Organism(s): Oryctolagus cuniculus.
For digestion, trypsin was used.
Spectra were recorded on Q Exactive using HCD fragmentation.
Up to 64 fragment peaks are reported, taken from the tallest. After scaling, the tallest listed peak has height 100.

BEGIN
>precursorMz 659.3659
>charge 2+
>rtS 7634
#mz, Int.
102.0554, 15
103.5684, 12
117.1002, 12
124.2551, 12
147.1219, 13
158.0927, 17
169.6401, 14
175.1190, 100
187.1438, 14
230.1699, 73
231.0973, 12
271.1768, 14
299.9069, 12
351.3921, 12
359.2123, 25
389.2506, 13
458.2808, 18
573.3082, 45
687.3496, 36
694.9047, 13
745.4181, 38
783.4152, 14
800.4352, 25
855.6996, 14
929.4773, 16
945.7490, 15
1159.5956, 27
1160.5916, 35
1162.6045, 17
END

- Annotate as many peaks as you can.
  175.1190 y1+ +R | 389.2506 y3+ +TL | 745.4181 y7+ | 359.2123 b1+ +[+229.1629]-E | 458.2808 b2+ +V | 573.3082 b3+ +D | 687.3496 b5+ +GG | 800.4352 b6+ +L | 929.4773 b7+ +E | 158.0927 y1-NH3+ | 271.1768 y2-NH3+ | 231.0973 ET internal | 102.0554 E immonium | 230.1699 tag ion

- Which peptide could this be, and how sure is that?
  #1 [+229.1629]-EVDGGLETLR (prob. 99%)